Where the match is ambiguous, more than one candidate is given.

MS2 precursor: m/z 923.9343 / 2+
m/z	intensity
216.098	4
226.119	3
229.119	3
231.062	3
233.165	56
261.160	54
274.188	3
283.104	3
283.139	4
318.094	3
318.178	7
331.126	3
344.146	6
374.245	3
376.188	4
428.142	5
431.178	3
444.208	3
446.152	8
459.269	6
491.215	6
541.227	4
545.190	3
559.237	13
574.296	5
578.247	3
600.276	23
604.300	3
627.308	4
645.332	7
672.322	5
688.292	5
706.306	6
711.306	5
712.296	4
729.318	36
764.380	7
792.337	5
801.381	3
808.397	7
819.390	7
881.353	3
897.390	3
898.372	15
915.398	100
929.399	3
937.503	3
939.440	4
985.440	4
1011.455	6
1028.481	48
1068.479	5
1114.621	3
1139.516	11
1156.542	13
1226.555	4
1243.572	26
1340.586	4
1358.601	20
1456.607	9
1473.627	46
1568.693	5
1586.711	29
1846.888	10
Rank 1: no peptide assigned

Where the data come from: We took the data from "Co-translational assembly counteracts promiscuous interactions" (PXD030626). Source species: Saccharomyces cerevisiae. Digested with trypsin. The mass spectrometer used for acquisition was Orbitrap Fusion Lumos. Multiply charged fragments may be listed at their singly charged m/z, since the data were charge-deconvoluted.